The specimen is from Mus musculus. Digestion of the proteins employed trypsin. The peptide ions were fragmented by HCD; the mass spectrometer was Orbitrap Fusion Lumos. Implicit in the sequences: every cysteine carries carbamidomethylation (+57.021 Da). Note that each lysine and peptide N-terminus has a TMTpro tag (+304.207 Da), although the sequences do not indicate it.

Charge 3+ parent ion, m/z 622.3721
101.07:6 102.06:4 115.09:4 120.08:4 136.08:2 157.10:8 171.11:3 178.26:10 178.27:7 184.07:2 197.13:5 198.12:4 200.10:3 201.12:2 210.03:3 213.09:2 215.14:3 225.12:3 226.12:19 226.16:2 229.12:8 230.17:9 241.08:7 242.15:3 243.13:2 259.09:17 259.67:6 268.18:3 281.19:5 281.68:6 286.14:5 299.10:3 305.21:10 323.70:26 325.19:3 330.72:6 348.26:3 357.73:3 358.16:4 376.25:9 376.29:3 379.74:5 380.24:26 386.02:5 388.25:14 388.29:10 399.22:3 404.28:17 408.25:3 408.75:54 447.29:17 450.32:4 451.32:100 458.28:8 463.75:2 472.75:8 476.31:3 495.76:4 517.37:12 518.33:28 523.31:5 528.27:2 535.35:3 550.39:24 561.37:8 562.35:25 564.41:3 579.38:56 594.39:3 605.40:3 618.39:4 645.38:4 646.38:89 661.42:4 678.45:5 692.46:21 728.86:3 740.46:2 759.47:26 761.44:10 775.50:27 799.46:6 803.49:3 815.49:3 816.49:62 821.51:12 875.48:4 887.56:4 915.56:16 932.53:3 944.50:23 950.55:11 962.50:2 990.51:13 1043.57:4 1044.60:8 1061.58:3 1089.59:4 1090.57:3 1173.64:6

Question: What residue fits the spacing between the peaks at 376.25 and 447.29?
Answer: A gap of 71.04 fits alanine (A), residue mass 71.04.

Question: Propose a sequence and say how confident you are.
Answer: AAAQLGVEELQK
Confidence: very high

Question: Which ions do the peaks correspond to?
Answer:
451.32 y1
226.16 y1^2+
579.38 y2
692.46 y3
821.51 y4
950.55 y5
376.25 b1
447.29 b2
518.33 b3
646.38 b4
759.47 b5
816.49 b6
915.56 b7
1044.60 b8
1173.64 b9
561.37 y2-18
562.35 y2-17
281.68 y2-17^2+
803.49 y4-18
932.53 y5-18
799.46 b6-17
348.26 a1
618.39 a4
887.56 a7
157.10 int(GV)
171.11 int(LG)
200.10 int(AQ)
201.12 int(VE-28)
215.14 int(EL-28)
225.12 int(EL-18)
229.12 int(VE)
241.08 int(EE-18)
242.15 int(QL)
243.13 int(EL)
259.09 int(EE)
286.14 int(GVE)
358.16 int(VEE)
399.22 int(LGVE)
101.07 immonium Q
102.06 immonium E
305.21 intact tag

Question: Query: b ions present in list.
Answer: b1, b2, b3, b4, b5, b6, b7, b8 and b9.

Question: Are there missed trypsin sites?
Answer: Missed cleavages: none.

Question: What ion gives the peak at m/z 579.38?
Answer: m/z 579.38: y2, the last 2 residues (QK), charge 1+.